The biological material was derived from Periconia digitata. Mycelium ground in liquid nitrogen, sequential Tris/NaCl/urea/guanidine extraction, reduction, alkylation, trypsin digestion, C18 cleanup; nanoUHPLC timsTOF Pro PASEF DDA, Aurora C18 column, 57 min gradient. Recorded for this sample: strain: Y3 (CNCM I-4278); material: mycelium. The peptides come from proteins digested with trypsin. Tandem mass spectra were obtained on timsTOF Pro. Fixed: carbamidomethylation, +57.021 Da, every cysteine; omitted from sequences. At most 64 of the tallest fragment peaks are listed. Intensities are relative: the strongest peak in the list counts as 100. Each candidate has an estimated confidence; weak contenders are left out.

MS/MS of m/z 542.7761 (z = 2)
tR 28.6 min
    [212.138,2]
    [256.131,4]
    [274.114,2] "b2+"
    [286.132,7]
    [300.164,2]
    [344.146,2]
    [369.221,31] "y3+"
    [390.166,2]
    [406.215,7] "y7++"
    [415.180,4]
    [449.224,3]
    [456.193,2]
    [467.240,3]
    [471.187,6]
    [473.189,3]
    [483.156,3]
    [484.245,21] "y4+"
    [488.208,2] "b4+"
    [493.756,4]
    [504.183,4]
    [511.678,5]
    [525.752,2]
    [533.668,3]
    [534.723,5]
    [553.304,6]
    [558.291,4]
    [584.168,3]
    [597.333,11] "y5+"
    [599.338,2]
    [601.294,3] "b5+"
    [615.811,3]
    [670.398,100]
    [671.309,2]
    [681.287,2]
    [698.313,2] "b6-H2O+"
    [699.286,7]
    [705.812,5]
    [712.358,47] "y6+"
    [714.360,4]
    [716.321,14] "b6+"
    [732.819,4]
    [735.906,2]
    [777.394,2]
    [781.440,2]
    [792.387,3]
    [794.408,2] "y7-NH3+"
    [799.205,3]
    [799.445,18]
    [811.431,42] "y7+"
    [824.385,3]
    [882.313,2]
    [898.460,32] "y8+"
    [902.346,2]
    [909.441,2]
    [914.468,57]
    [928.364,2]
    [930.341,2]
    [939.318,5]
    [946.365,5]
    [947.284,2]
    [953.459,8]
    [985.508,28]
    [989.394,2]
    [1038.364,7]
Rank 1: WSVDIDPPR
Confidence: high, 99%
Next best: nothing close
Mods: none; Elemental formula: C49H73N13O15; Matched intensity: 37%; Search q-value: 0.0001; Protein match: Dynein (PDIGIT_LOCUS3167, A0A9W4U652)
Likely interfering peptide: VADEPWVLR (2+, m/z 542.79): 415.18 is b4+, 670.40 is y5+, 799.45 is y6+, 914.47 is y7+, 985.51 is y8+